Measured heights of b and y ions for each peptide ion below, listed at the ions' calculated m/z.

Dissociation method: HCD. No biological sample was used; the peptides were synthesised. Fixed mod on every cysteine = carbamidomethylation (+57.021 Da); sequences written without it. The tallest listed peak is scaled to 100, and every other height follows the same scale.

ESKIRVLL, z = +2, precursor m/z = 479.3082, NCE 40
- 132.102: 18 [y1]
- 217.082: 2 [b2]
- 245.186: 9 [y2]
- 307.685: 3 [b5^2+]
- 357.219: 3 [b6^2+]
- 371.271: 6 [y6^2+]
- 413.761: 7 [b7^2+]
- 414.787: 5 [y7^2+]
- 458.261: 2 [b4]
- 500.355: 60 [y4]
- 613.440: 100 [y5]
- 614.362: 6 [b5]
- 713.430: 4 [b6]
- 741.535: 31 [y6]
- 826.515: 5 [b7]
- 828.567: 15 [y7]

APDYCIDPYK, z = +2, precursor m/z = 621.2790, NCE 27
- 147.113: 15 [y1]
- 169.097: 18 [b2]
- 284.124: 17 [b3]
- 310.176: 6 [y2]
- 407.229: 68 [y3]
- 447.187: 6 [b4]
- 479.721: 2 [y7^2+]
- 522.256: 12 [y4]
- 537.234: 2 [y8^2+]
- 585.760: 100 [y9^2+]
- 607.218: 4 [b5]
- 635.340: 9 [y5]
- 720.302: 3 [b6]
- 795.371: 19 [y6]
- 835.329: 22 [b7]
- 958.434: 14 [y7]
- 1073.461: 24 [y8]
- 1170.514: 4 [y9]

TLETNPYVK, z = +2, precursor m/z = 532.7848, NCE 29
- 147.113: 7 [y1]
- 215.139: 44 [b2]
- 246.181: 3 [y2]
- 310.674: 1 [y5^2+]
- 344.182: 5 [b3]
- 361.198: 1 [y6^2+]
- 409.245: 1 [y3]
- 425.719: 1 [y7^2+]
- 445.229: 1 [b4]
- 482.261: 3 [y8^2+]
- 506.297: 22 [y4]
- 620.340: 8 [y5]
- 656.325: 1 [b6]
- 721.388: 31 [y6]
- 819.388: 1 [b7]
- 850.430: 100 [y7]
- 918.457: 1 [b8]
- 963.515: 4 [y8]

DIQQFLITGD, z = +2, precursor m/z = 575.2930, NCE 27
- 134.045: 32 [y1]
- 191.066: 68 [y2]
- 229.118: 13 [b2]
- 292.114: 100 [y3]
- 357.177: 14 [b3]
- 405.198: 31 [y4]
- 485.235: 22 [b4]
- 518.282: 8 [y5]
- 632.304: 50 [b5]
- 665.350: 4 [y6]
- 745.388: 51 [b6]
- 858.472: 20 [b7]
- 959.520: 7 [b8]

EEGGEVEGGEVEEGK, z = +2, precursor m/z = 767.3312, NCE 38
- 147.113: 14 [y1]
- 204.134: 63 [y2]
- 259.092: 43 [b2]
- 316.114: 14 [b3]
- 333.177: 56 [y3]
- 373.135: 47 [b4]
- 462.219: 77 [y4]
- 502.178: 17 [b5]
- 561.288: 50 [y5]
- 601.246: 21 [b6]
- 690.330: 10 [y6]
- 730.289: 9 [b7]
- 747.352: 23 [y7]
- 804.373: 100 [y8]
- 844.332: 1 [b9]
- 933.416: 76 [y9]
- 1032.484: 39 [y10]
- 1161.527: 5 [y11]
- 1218.548: 5 [y12]
- 1275.570: 14 [y13]

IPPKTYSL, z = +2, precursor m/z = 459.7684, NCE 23
- 132.102: 2 [y1]
- 211.144: 20 [b2]
- 219.134: 2 [y2]
- 308.197: 1 [b3]
- 354.700: 3 [y6^2+]
- 394.221: 2 [b7^2+]
- 403.226: 100 [y7^2+]
- 483.245: 1 [y4]
- 611.340: 1 [y5]
- 700.403: 1 [b6]
- 708.393: 69 [y6]
- 787.435: 2 [b7]
- 805.445: 18 [y7]

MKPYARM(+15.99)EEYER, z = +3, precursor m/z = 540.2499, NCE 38
- 175.119: 41 [y1]
- 260.143: 11 [b2]
- 304.162: 3 [y2]
- 467.225: 16 [y3]
- 514.727: 3 [y7^2+]
- 550.245: 9 [y8^2+]
- 596.267: 11 [y4]
- 631.777: 21 [y9^2+]
- 680.304: 100 [y10^2+]
- 725.310: 6 [y5]
- 744.351: 4 [y11^2+]
- 872.345: 2 [y6]

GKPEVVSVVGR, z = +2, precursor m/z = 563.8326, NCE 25
- 175.119: 1 [y1]
- 186.124: 22 [b2]
- 232.140: 1 [y2]
- 283.176: 1 [b3]
- 331.209: 1 [y3]
- 412.219: 1 [b4]
- 430.277: 1 [y4]
- 471.274: 100 [y9^2+]
- 511.287: 3 [b5]
- 517.309: 7 [y5]
- 535.322: 1 [y10^2+]
- 610.356: 2 [b6]
- 616.378: 10 [y6]
- 697.388: 1 [b7]
- 715.446: 8 [y7]
- 796.456: 1 [b8]
- 844.489: 4 [y8]
- 895.525: 1 [b9]
- 941.541: 47 [y9]
- 952.546: 1 [b10]